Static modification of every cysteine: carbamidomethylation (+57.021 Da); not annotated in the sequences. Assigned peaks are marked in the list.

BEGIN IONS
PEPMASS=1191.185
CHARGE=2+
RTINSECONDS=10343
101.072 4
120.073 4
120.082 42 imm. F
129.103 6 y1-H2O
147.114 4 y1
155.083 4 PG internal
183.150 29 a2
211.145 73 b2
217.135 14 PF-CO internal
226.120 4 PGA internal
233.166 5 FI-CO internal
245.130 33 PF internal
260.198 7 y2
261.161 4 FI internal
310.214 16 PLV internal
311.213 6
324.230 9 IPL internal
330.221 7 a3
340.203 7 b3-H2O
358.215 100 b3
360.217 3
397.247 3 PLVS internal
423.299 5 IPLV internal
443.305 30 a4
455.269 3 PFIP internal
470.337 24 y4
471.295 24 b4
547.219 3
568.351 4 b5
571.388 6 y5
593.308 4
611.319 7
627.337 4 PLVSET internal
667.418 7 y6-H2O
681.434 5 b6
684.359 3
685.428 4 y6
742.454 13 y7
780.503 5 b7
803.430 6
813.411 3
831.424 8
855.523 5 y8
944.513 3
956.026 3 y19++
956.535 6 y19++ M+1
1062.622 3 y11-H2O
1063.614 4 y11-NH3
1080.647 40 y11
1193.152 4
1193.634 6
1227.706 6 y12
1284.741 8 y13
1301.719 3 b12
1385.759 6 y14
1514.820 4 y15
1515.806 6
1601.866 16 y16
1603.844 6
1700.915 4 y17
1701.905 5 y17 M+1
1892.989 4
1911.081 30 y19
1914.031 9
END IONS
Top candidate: LPFIPLVSETGFPGAIGNTPLLK (prob. 99%)
PTMs: none; Calculated mass: 2380.3406 Da; Intensity explained: 88%; Cleavages seen: 18 of 22; Protein: Cysteine synthase 1 (CAALFM_C704210CA, A0A1D8PRJ1); Location: 20-42; Precursor neutral mass: 2380.355 Da; Stretches of unproven order: L1-P2, P13-A15, P20-L21

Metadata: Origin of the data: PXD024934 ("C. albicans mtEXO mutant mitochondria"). This one is from Candida albicans. Experimental condition: material: isolated mitochondria; extract: FASP trypsin digest. Enzyme used for proteolysis: trypsin. Recorded with HCD fragmentation (instrument: LTQ Orbitrap Elite).